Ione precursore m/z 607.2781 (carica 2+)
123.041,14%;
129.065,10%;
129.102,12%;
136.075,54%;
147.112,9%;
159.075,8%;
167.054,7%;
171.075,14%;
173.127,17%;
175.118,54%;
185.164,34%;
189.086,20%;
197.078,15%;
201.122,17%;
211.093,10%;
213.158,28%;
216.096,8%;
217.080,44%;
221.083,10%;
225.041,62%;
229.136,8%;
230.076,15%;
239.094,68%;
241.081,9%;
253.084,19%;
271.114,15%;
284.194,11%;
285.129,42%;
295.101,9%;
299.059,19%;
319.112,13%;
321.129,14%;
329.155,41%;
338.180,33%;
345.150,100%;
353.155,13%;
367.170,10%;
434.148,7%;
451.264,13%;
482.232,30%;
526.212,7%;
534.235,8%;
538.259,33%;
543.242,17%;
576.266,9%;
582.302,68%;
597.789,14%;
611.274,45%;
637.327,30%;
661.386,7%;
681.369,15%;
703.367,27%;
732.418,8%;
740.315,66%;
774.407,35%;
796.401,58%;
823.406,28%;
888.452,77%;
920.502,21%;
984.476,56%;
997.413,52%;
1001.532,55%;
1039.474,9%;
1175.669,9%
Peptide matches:
1. DNSTDVMLYR, firm
Modified residues: none; Neutral mass: 1212.542 Da; Residues whose order the peaks leave open: D1-N2, S3-T4
Peaks accounted for:
- 582.302: y(4)+
- 796.401: y(6)+
- 984.476: y(8)+
- 175.118: y(1)+
- 136.075: imm(Y)
- 338.180: y(2)+
- 681.369: y(5)+
- 230.076: b(2)+
- 451.264: y(3)+

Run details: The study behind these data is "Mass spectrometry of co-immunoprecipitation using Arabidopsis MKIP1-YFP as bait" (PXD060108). The sample was taken from Arabidopsis thaliana. The sample: strain: Col-0; extract: anti-YFP co-immunoprecipitate. The peptides result from digestion with trypsin. MS instrument: Q Exactive. The peak lists were processed by MaxQuant, which moves fragments of known charge to their 1+ m/z.